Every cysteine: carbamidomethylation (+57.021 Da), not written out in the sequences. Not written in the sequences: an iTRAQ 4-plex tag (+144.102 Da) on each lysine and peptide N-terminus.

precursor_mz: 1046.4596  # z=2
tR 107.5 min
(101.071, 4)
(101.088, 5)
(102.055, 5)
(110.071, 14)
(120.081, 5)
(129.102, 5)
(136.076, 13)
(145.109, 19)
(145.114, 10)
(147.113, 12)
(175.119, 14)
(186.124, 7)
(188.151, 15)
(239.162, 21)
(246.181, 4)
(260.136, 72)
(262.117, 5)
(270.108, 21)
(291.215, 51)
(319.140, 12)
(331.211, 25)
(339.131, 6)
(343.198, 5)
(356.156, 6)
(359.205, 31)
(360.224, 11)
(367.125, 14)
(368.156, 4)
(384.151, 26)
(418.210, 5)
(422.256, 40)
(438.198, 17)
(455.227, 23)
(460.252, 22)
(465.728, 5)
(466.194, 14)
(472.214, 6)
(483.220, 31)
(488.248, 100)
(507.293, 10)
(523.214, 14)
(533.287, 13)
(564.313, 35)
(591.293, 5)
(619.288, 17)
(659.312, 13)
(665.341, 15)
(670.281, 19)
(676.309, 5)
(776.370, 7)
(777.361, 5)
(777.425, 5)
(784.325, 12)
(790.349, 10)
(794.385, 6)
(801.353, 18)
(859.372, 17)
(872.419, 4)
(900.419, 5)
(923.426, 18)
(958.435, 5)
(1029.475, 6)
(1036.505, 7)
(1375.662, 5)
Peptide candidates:
  DVEMGNS(ph)VIEENEMK (0.99)
Mods: phosphorylation on S7
Chemical formula: C77[13C]6H139N20[15N]2O34PS2
Precursor error: -4.7 ppm
Bonds covered: 12 of 14
Source protein: Excitatory amino acid transporter 1 (Slc1a3, P56564)
Species: Mus musculus
Precursor neutral mass: 2090.905 Da
Explained peaks:
y(1) 291.22
y(2) 422.26
y(4) 665.34
y(5) 794.39
y(6) 923.43
y(7) 1036.51
b(1) 260.14
b(2) 359.21
b(3) 488.25
b(4) 619.29
b(5) 676.31
b(6) 790.35
y(3)-H2O 533.29
y(5)-H2O 776.37
y(5)-NH3 777.36
y(11)-H3PO4 1375.66
b(7)-H3PO4 859.37
b(8)-H3PO4 958.44
a(2) 331.21
a(3) 460.25
a(4) 591.29
E immonium 102.06
intact tag 145.11

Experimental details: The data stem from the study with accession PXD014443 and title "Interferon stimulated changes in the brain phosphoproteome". Sampled organism(s): Mus musculus. Recorded for this sample: material: primary astrocytes; extract: singly phosphorylated peptides; fraction: 2. The peptides come from proteins digested with trypsin. Mass spectrometer used: Q Exactive.